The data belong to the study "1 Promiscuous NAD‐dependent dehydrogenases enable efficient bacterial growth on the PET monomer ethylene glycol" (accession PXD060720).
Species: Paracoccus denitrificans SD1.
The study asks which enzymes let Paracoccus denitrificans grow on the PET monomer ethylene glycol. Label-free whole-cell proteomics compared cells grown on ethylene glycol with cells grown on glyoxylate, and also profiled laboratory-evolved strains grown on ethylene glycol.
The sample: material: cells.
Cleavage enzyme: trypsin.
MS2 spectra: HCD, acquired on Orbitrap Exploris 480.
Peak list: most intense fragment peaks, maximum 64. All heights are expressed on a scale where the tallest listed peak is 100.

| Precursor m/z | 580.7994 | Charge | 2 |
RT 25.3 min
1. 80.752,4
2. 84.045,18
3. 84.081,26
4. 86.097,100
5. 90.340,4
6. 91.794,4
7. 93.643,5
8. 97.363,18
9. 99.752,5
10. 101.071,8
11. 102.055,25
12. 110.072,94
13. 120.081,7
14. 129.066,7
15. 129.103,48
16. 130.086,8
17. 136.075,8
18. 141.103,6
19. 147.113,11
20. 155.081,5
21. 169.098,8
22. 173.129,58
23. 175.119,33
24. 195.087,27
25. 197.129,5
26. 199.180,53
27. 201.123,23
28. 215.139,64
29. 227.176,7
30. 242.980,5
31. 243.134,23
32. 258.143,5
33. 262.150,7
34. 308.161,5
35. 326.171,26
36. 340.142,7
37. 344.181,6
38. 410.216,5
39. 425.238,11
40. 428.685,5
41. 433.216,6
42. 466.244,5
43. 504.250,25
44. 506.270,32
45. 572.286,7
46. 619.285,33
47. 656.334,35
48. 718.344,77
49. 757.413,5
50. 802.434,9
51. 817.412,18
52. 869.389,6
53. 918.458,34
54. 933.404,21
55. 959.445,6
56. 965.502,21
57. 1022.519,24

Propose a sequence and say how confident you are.
EITVVN[+0.9840]AGNSR (very high)

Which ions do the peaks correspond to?
Imm-E-H2O = 84.05, Imm-L/I = 86.10, int(AG-CO) = 101.07, a1 = 102.06, int(AG) = 129.07, int(TV-CO) = 173.13, y1 = 175.12, int(TV) = 201.12, a2 = 215.14, b2 = 243.13, y2 = 262.15, b3-H2O = 326.17, b3 = 344.18, b4-H2O = 425.24, y4 = 433.22, y5 = 504.25, prec-NH3^2+ = 572.29, y6 = 619.29, y7 = 718.34, y8 = 817.41, y9 = 918.46

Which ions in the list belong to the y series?
y1, y2, y4, y5, y6, y7, y8 and y9.

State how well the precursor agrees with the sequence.
By calculation the m/z is 580.7989, which means an error of +0.8 ppm.